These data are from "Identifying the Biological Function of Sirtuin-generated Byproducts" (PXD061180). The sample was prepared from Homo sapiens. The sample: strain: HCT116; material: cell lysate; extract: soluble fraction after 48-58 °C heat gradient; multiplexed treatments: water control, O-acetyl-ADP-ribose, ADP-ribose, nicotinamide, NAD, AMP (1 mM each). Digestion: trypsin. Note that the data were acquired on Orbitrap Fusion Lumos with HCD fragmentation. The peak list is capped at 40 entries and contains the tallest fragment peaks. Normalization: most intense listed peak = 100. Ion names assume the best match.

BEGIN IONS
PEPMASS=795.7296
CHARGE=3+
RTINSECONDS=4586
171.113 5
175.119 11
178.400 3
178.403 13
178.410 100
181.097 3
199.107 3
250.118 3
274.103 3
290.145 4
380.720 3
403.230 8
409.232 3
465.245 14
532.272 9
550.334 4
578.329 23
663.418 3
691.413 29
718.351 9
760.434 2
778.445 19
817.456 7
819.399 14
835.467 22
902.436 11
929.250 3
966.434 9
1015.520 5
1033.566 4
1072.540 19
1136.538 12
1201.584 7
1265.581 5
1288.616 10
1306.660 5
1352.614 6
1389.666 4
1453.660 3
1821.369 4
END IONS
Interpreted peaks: 175.119 [y1 +R]; 290.145 [y2 +D]; 403.230 [y3 +L]; 532.272 [y4 +E]; 718.351 [y5 +W]; 819.399 [y6 +T]; 966.434 [y7 +M[+15.9949]]; 1136.538 [y9 +GL]; 1265.581 [y10 +E]; 1352.614 [y11 +S]; 1453.660 [y12 +T]; 465.245 [b1 +[+304.2071]-C[+57.0215]]; 578.329 [b2 +L]; 691.413 [b3 +L]; 778.445 [b4 +S]; 835.467 [b5 +G]; 1033.566 [b7 +PT]; 1306.660 [b10 +SEG]; 902.436 [y7-64]; 1015.520 [y8-64]; 1072.540 [y9-64]; 1201.584 [y10-64]; 1288.616 [y11-64]; 1389.666 [y12-64]; 760.434 [b4-18]; 817.456 [b5-18]; 550.334 [a2]; 663.418 [a3]; 171.113 [int(GL)]; 181.097 [int(PT-18)]; 199.107 [int(PT)]; 274.103 [int(SEG)]
Top hit: [+304.2071]-C[+57.0215]LLSGPTSEGLM[+15.9949]TWELDR 99%
PTMs: a TMTpro tag on the N-terminus, carbamidomethylation on C1 and oxidation on M12
Chemical formula: C96[13C]7H166N24[15N]2O34S2
Monoisotopic mass: 2384.1677 Da
Taxon: Homo sapiens
Order taken from the database: none